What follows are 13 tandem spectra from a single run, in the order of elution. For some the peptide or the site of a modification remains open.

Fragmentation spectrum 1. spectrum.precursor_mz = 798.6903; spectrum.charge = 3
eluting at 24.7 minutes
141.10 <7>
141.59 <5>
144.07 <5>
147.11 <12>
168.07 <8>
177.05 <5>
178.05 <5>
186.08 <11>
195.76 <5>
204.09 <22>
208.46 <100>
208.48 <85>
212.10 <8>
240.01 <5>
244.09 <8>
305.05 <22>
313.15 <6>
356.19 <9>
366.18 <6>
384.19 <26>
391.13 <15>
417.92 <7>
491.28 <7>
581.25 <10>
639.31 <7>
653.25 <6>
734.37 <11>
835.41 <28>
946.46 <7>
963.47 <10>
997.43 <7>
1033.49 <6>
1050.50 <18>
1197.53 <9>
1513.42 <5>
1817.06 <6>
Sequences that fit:
1. APNTPASGANGDGSM[Oxidation]SQTQS[Formyl]GSTVK (0.35)
2. something else (0.65)
Fragment assignments: 141.10: a2, 147.11: y1, 313.15: int PNT, 356.19: a4, 366.18: b4-H2O, 384.19: b4, 491.28: y5, 639.31: b7, 734.37: y7, 835.41: y8, 963.47: y9, 997.43: y21-NH3++, 1050.50: y10, 1197.53: parent++

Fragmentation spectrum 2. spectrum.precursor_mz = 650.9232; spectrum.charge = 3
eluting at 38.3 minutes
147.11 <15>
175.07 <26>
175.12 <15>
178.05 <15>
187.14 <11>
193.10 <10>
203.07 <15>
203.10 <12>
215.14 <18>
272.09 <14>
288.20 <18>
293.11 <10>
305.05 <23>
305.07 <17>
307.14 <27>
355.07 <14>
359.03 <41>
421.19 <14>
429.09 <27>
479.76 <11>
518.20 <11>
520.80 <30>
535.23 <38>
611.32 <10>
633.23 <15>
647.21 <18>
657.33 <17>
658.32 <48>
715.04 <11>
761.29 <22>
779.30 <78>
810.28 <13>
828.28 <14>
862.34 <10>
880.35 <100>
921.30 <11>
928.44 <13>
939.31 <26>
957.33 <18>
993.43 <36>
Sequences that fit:
1. DSSC[Carbamidomethyl]GTGYELTEDNNC[Carbamidomethyl]K at M+1 (0.99)
Fragment assignments: 147.11: y1, 175.07: a2, 187.14: int LT-CO, 203.07: b2, 215.14: int LT, 272.09: b3-H2O, 293.11: int YE, 307.14: y2, 421.19: y3, 518.20: y4-NH3, 535.23: y4, 633.23: y5-NH3, 647.21: b7-H2O, 761.29: y6-H2O, 779.30: y6, 810.28: b8-H2O, 828.28: b8, 862.34: y7-H2O, 880.35: y7, 939.31: b9-H2O, 957.33: b9, 993.43: y8

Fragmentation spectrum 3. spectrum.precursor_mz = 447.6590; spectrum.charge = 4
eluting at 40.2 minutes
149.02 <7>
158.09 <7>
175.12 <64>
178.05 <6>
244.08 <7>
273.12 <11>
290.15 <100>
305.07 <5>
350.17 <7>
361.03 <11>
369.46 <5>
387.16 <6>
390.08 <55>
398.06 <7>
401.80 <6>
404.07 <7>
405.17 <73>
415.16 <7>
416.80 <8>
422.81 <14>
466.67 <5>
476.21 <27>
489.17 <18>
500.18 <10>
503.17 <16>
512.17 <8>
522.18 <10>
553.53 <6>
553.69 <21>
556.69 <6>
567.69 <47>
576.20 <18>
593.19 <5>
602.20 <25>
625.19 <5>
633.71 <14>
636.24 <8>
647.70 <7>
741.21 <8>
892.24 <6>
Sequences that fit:
1. EC[Carbamidomethyl]C[Carbamidomethyl]HGDLLEC[Carbamidomethyl]ADDR and a calcium ion in place of two protons (+37.947 Da), position not fixed by the fragments (0.90)
Fragment assignments: 158.09: y1-NH3, 175.12: y1, 273.12: y2-NH3, 290.15: y2, 387.16: y3-H2O, 390.08: b6-H2O++, 405.17: y3, 476.21: y4, 500.18: y12+++, 503.17: b8-H2O++, 512.17: b8++, 553.53: y13+++, 567.69: b9-H2O++, 636.24: y5, 647.70: b10-H2O++, 892.24: b7-H2O

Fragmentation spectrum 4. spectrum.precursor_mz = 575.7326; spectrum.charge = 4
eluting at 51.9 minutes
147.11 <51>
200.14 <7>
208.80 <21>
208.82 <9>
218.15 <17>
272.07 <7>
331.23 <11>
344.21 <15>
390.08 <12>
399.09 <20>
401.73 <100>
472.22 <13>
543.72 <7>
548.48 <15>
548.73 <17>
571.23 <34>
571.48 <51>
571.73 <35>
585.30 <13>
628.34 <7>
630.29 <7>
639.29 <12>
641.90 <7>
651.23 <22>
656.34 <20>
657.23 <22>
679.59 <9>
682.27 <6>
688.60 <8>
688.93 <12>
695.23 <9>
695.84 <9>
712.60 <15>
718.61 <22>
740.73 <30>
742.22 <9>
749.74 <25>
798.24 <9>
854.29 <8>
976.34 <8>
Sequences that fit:
1. EC[Carbamidomethyl]C[Carbamidomethyl]HGDLLEC[Carbamidomethyl]ADDRAELAK with a calcium ion in place of two protons (+37.947 Da) (unlocalised) (0.40)
2. something else (0.60)
Fragment assignments: 147.11: y1, 200.14: y2-H2O, 218.15: y2, 272.07: b2-H2O, 331.23: y3, 344.21: y6++, 390.08: b6-H2O++, 399.09: b6++, 401.73: y7++, 472.22: int DRAE, 571.23: parent-H2O++++, 571.48: parent-NH3++++, 571.73: parent-NH3++++ M+1, 630.29: y11-H2O++, 639.29: y11++, 657.23: b16+++, 695.84: y12++, 718.61: b18+++, 740.73: b12-H2O++, 749.74: b12++, 976.34: b16-H2O++

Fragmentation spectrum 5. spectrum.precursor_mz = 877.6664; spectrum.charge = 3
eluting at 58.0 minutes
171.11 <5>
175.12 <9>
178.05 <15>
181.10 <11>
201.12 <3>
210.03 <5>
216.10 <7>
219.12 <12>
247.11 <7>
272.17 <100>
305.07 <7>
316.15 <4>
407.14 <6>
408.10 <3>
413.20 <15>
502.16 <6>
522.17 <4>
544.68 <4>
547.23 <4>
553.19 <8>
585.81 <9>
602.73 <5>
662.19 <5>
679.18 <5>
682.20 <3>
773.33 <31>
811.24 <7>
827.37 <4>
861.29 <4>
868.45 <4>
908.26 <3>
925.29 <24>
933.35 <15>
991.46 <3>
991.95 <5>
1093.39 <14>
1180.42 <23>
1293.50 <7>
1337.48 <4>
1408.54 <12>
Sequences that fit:
1. M[Oxidation]VC[Carbamidomethyl]DC[Carbamidomethyl]ENPTVDLSC[Carbamidomethyl]C[Carbamidomethyl]PEC[Carbamidomethyl]DPR at M+1 (0.99)
Fragment assignments: 175.12: y1, 201.12: int TV, 219.12: a2, 247.11: b2, 272.17: y2, 316.15: int TVD, 407.14: b3, 408.10: int SC[Carbamidomethyl]C[Carbamidomethyl], 413.20: int PTVD, 502.16: int PEC[Carbamidomethyl]D, 522.17: b4, 547.23: y4, 682.20: b5, 773.33: y6, 811.24: b6, 861.29: b7-CH4SO, 908.26: b7-NH3, 925.29: b7, 933.35: y7, 1093.39: y8, 1180.42: y9, 1293.50: y10, 1337.48: b11, 1408.54: y11

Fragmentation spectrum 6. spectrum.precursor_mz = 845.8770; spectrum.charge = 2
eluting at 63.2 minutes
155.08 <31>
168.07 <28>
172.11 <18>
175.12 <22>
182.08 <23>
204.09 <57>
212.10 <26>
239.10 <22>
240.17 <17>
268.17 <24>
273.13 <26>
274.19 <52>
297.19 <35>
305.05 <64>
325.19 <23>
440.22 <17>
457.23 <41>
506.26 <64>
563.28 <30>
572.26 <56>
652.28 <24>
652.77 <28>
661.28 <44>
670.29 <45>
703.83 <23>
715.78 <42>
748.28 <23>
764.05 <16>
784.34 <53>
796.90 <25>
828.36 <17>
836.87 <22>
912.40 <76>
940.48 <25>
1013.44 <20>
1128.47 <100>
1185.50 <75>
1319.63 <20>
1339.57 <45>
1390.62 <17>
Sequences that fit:
1. NWRDPDQTDGPGLGY (0.99)
Fragment assignments: 155.08: int GP, 182.08: y1, 212.10: int GPG, 239.10: y2, 268.17: int PGL, 273.13: a2, 325.19: int GPGL, 457.23: b3, 506.26: y5, 563.28: y6, 572.26: b4, 652.28: b5-NH3, 661.28: b12-H2O++, 670.29: b12++, 784.34: b6, 836.87: parent-H2O++, 912.40: b7, 1013.44: b8, 1128.47: b9, 1185.50: b10, 1339.57: b12, 1390.62: y13

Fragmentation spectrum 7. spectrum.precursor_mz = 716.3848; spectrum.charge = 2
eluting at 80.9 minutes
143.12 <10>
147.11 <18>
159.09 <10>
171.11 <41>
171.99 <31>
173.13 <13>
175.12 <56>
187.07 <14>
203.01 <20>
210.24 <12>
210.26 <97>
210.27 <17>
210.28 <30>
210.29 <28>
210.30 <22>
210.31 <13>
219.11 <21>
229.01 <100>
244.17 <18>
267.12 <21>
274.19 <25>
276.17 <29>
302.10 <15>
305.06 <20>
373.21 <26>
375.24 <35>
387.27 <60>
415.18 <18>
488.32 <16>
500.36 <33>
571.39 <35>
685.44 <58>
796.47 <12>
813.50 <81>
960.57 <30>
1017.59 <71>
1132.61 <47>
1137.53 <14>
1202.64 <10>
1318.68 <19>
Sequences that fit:
1. LGEDGFQNAILVR (0.75)
2. something else (0.25)
Fragment assignments: 143.12: a2, 171.11: b2, 175.12: y1, 187.07: int GE, 274.19: y2, 302.10: int GED, 387.27: y3, 415.18: b4, 500.36: y4, 571.39: y5, 685.44: y6, 796.47: y7-NH3, 813.50: y7, 960.57: y8, 1017.59: y9, 1132.61: y10, 1318.68: y12

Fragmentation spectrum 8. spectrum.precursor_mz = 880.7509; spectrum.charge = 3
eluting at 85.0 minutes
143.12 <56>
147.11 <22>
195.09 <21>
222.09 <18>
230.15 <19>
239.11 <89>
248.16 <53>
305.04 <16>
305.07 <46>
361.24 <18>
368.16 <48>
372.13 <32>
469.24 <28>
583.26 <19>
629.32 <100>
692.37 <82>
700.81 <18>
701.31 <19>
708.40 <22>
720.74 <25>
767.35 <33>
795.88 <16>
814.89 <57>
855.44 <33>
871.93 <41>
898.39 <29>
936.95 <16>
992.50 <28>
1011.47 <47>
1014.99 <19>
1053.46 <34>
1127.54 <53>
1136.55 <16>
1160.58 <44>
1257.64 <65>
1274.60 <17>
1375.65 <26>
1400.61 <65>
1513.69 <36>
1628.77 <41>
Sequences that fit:
1. THEGWGVMLPC[Carbamidomethyl]NPPAHYPGLSYR at M+1 (0.99)
Fragment assignments: 239.11: b2, 368.16: b3, 372.13: int PC[Carbamidomethyl]N, 629.32: y11++, 692.37: y6, 767.35: b7, 814.89: y14++, 855.44: y7, 898.39: b8, 936.95: y16++, 992.50: y8, 1011.47: b9, 1014.99: y18++, 1127.54: y20-H2O++, 1136.55: y20++, 1160.58: y10, 1257.64: y11, 1513.69: y13-H2O, 1628.77: y14

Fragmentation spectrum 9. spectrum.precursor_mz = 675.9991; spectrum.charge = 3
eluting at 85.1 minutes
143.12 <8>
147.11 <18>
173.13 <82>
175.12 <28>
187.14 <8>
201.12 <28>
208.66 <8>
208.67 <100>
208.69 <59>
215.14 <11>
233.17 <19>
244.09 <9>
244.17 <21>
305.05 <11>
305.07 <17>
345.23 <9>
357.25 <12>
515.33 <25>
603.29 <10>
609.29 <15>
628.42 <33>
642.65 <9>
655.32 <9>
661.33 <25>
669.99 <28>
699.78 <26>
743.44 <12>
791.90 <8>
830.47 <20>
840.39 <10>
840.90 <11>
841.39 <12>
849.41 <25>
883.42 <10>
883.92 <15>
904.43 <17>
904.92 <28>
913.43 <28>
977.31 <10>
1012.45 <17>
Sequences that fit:
1. TVQDALSSVQESDIAVVAR with a calcium ion in place of two protons (+37.947 Da) (unlocalised) (0.90)
Fragment assignments: 173.13: a2, 175.12: y1, 201.12: b2, 244.09: int QD, 345.23: y3, 515.33: y5, 609.29: y17+++, 628.42: y6, 669.99: parent-H2O+++, 743.44: y7, 791.90: y15++, 830.47: y8, 840.39: y16-H2O++, 840.90: y16-H2O++ M+1, 849.41: y16++, 904.43: y17-H2O++, 904.92: y17-NH3++, 913.43: y17++

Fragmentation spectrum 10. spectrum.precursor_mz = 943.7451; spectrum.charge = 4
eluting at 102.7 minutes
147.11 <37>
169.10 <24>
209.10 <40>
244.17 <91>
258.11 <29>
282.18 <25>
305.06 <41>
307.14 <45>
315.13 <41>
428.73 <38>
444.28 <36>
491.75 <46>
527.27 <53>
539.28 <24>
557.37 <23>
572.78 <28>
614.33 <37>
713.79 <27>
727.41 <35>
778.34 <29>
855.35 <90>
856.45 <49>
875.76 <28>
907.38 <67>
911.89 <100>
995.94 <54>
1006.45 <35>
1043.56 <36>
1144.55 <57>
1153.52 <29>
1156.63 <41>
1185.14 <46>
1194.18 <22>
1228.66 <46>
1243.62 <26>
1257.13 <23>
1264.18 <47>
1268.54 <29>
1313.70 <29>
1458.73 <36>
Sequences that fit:
1. RLAASDLEGC[Carbamidomethyl]AVASGPFRPIQTSQLTDEELLSLPK at M+2 (0.90)
Fragment assignments: 147.11: y1, 244.17: y2, 428.73: b8++, 444.28: y4, 557.37: y5, 572.78: b11++, 614.33: b6, 727.41: b7, 856.45: b8, 1043.56: y9, 1144.55: b11, 1156.63: y20++, 1185.14: y21++, 1228.66: y22++, 1243.62: b12, 1257.13: b24++, 1264.18: y23++, 1313.70: y24++

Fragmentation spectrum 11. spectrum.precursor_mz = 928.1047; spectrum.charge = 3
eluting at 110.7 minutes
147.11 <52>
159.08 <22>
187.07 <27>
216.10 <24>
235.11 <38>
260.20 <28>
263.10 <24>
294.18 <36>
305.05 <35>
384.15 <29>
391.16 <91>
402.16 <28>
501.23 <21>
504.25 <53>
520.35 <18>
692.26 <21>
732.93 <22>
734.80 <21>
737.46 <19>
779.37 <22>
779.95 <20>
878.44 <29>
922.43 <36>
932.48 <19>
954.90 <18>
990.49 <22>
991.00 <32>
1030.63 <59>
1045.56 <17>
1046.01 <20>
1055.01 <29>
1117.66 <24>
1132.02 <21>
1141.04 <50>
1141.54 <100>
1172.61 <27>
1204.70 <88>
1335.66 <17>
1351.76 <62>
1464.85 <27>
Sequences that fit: unidentified

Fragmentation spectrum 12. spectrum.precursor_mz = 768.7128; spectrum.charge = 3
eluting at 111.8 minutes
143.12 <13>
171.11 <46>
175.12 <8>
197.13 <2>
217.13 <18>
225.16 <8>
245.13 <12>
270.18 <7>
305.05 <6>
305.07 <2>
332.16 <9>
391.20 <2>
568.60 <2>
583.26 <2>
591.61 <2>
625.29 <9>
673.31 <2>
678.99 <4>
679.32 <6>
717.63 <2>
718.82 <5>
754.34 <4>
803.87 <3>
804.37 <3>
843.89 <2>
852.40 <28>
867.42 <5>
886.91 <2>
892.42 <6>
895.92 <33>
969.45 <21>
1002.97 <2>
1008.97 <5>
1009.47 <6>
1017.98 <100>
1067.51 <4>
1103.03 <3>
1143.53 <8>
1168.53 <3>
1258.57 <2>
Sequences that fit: no confident match

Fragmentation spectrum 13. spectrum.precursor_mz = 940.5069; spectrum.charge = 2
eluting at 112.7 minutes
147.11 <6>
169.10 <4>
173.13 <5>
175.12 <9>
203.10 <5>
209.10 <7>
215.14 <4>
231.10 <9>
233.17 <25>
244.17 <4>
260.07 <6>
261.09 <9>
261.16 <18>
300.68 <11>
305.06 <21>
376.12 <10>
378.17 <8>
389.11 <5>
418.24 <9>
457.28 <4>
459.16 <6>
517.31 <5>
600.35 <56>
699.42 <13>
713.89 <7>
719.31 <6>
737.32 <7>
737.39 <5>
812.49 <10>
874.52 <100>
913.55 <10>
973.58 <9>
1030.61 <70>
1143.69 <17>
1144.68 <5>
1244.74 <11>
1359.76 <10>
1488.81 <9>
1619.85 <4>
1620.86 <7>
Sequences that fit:
1. FIMEDTIGVPLFVGSVR (0.99)
Fragment assignments: 175.12: y1, 215.14: int TI, 233.17: a2, 261.09: int ME, 261.16: b2, 376.12: int MED, 418.24: y4, 457.28: int VPLF, 517.31: y5, 719.31: b6-H2O, 737.32: b6, 874.52: y8, 973.58: y9, 1030.61: y10, 1143.69: y11, 1244.74: y12, 1359.76: y13, 1488.81: y14, 1619.85: y15, 1620.86: y15 M+1

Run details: The sample is from Mus musculus. Conditions of this sample: material: cerebrospinal fluid. Cleavage enzyme: trypsin. Instrument: Q Exactive HF; fragmentation: HCD.